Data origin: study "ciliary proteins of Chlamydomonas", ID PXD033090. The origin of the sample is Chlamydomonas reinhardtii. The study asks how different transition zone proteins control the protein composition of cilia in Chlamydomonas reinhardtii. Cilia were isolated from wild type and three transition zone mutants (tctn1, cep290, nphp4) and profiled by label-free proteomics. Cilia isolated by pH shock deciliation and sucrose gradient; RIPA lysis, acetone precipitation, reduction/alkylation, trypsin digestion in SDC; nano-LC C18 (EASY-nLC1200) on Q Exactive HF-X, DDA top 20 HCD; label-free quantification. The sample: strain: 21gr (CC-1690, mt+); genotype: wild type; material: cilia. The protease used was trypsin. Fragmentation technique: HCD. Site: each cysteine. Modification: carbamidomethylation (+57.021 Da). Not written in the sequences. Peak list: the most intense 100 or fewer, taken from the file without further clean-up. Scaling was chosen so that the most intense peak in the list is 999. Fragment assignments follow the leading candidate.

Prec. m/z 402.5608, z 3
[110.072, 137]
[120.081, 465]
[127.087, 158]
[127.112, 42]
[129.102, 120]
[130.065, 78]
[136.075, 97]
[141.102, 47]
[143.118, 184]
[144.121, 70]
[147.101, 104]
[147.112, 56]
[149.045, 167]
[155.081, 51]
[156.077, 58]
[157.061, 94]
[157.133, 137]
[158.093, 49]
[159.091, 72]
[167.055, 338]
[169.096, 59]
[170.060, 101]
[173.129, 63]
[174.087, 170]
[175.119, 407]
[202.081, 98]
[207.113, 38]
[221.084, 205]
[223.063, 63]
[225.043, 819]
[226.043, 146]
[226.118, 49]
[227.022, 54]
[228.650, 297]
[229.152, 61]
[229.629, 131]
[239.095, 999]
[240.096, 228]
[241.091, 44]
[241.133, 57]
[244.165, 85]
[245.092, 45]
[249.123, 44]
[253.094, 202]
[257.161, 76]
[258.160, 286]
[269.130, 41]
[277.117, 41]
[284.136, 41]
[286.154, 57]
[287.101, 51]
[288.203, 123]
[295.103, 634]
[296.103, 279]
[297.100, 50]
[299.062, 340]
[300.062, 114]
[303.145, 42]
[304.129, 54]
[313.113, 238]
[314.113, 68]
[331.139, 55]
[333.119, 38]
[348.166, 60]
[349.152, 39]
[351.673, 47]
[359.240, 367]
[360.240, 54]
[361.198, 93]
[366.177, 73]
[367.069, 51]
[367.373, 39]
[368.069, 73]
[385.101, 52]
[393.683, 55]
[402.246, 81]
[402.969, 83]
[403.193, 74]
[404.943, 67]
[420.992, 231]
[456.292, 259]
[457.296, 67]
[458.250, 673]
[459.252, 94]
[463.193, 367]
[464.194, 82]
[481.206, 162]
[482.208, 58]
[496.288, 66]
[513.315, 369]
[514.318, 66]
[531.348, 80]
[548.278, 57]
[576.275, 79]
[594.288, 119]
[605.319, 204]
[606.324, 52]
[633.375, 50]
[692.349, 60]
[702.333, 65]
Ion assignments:
  175.12 y1
  288.20 y2
  359.24 y3
  456.29 y4
  228.65 y4^2+
  513.32 y5
  257.16 y5^2+
  366.18 b3
  481.21 b4
  594.29 b5
  158.09 y1-NH3
  496.29 y5-NH3
  348.17 b3-H2O
  463.19 b4-H2O
  576.28 b5-H2O
  226.12 int GPA
  110.07 Imm-H
  229.15 y4^2+ M+1
  360.24 y3 M+1
  457.30 y4 M+1
  464.19 b4-H2O M+1
  482.21 b4 M+1
  514.32 y5 M+1
Proposed peptides:
1) EVHDLVGPAIR (prob. 0.99)
Modified residues: none
Molecular formula: C53H88N16O16
Monoisotopic mass: 1204.6564 Da
Precursor error: +3.4 ppm
Intensity explained: 24%
Cleavages seen: 8 of 10
Protein match: Centrosomal protein of 104 kDa (CHLRE_10g431150v5, A0A2K3D9W0)
Location: 656-666
Measured neutral mass: 1204.661 Da
Residues whose order the peaks leave open: E1-H3